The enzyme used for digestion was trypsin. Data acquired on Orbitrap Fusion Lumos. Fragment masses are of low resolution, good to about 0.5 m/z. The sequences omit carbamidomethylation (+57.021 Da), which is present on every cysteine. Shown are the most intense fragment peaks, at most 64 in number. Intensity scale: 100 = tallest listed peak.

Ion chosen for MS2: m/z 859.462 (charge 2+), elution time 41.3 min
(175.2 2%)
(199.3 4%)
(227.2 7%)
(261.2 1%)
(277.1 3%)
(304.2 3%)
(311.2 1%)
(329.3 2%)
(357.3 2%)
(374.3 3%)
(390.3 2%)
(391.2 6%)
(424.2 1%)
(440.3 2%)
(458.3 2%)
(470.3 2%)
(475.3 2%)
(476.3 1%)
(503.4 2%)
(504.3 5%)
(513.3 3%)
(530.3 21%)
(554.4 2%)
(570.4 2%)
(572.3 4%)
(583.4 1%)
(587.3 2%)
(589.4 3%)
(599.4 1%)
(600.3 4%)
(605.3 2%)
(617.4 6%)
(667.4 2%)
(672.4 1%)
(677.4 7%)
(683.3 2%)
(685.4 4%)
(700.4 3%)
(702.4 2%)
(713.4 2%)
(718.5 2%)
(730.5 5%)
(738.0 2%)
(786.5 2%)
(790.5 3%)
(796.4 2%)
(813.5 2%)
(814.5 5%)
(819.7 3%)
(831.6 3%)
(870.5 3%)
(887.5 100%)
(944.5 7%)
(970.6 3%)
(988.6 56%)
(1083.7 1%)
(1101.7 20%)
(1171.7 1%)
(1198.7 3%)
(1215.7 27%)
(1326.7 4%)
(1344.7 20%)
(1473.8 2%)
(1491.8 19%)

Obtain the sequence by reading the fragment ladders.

The precursor ion (m/z 859.462, charge 2+) has a neutral mass of 1716.909 Da.

The y ions, taken from the C-terminus, build up from water plus a proton (19.018):
y2 304.2: +285.2 = a gap (could be E + R, or V + W, in either order)
y4 530.3: +226.1 = a gap (could be E + P, or L/I + L/I, in either order)
y5 677.4: +147.1 = F
y6 790.5: +113.1 = L/I
y7 887.5: +97.0 = P
y8 988.6: +101.1 = T
y9 1101.7: +113.1 = L/I
y10 1215.7: +114.0 = N
y11 1344.7: +129.0 = E
y12 1491.8: +147.1 = F
Remainder from the last y ion to MH+: 226.1 = a gap (could be E + P, or L/I + L/I, in either order)

The b ladder begins at 1.007 (a proton) and is read from the N-terminus:
b2 227.2: +226.2 = a gap (could be E + P, or L/I + L/I, in either order)
b3 374.3: +147.1 = F
b4 503.4: +129.1 = E
b5 617.4: +114.0 = N
b6 730.5: +113.1 = L/I
b7 831.6: +101.1 = T

From these steps alone: <226.2>FENLTPLF<226.1><285.2>. L = Leu or Ile.

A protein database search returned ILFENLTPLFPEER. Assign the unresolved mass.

IL weighs 226.168, for the gap of 226.2.
PE weighs 226.095, for the gap of 226.1.
ER weighs 285.144, for the gap of 285.2.
Total: 1716.909 Da calculated, 1716.909 Da from the precursor.

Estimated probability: 0.99
Interpreted peaks: {"199.3": "a2", "227.2": "b2", "304.2": "y2", "374.3": "b3", "503.4": "b4", "513.3": "y4-NH3", "530.3": "y4", "589.4": "a5", "599.4": "b5-H2O", "600.3": "b5-NH3", "617.4": "b5", "677.4": "y5", "713.4": "b6-NH3", "730.5": "b6", "790.5": "y6", "813.5": "b7-H2O", "814.5": "b7-NH3", "831.6": "b7", "870.5": "y7-NH3", "887.5": "y7", "970.6": "y8-H2O", "988.6": "y8", "1083.7": "y9-H2O", "1101.7": "y9", "1198.7": "y10-NH3", "1215.7": "y10", "1326.7": "y11-H2O", "1344.7": "y11", "1473.8": "y12-H2O", "1491.8": "y12"}